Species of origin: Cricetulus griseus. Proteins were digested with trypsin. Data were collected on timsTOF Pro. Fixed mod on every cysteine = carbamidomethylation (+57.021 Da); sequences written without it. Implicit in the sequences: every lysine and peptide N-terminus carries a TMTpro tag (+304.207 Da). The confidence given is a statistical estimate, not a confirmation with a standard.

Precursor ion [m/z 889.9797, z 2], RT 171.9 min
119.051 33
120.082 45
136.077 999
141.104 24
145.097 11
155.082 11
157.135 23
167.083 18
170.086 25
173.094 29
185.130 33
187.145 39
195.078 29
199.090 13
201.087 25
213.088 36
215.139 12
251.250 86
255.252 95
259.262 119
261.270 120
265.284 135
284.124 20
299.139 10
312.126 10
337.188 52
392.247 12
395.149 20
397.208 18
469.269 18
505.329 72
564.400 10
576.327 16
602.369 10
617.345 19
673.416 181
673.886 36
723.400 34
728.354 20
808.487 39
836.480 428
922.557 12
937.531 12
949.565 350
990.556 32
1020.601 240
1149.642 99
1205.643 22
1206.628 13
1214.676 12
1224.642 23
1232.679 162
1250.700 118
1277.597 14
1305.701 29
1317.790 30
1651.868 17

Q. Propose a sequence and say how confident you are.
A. SIPAYLAETLYYA 99%

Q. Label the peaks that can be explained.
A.
136.077: imm(Y)
187.145: internal-TL-28
201.087: internal-AE
215.139: internal-TL
392.247: b1
505.329: b2
673.416: b4
808.487: a5
836.480: b5
949.565: b6
1020.601: b7
1149.642: b8
1232.679: b9-18
1250.700: b9